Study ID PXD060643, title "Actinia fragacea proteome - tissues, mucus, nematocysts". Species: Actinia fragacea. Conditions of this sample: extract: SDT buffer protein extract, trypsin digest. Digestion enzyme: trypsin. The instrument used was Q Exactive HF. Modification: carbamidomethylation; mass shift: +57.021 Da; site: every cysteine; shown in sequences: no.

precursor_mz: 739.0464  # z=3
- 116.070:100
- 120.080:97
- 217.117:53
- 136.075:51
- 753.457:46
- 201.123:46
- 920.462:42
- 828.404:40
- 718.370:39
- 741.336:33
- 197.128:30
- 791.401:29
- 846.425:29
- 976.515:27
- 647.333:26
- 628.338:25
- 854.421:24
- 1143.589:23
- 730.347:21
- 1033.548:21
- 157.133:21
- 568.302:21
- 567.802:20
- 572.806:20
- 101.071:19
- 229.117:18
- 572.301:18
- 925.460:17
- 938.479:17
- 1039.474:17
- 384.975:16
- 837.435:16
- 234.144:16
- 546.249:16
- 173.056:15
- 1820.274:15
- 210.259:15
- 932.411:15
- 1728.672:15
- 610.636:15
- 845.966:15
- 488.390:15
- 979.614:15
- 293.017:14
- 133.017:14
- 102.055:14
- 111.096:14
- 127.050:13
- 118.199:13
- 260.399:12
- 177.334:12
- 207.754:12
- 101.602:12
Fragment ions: 234.14 (y2), 647.33 (y6), 718.37 (y7), 846.43 (y8), 1143.59 (y11), 572.30 (y11++), 741.34 (b7), 854.42 (b8), 925.46 (b9), 217.12 (y2-NH3), 568.30 (internal PSLQAA), 101.07 (imm(Q)), 102.06 (imm(E)), 120.08 (imm(F)), 572.81 (y11++ isotope)
ID: APEINSEIAFPSLQAAVQDSK
Estimated probability: 90%
Elemental formula: C97H155N25O34
Calculated monoisotopic mass: 2214.1168 Da
Precursor error: +0.2 ppm
Share of listed intensity explained: 34%
Protein match: Protein CDV3 homolog (LOC116291778, A0A6P8HQD0)
Location: 226-246
Neutral mass: 2214.117 Da
Residues the ladder does not order: A1-E7, P11-L13, A16-D19, S20-K21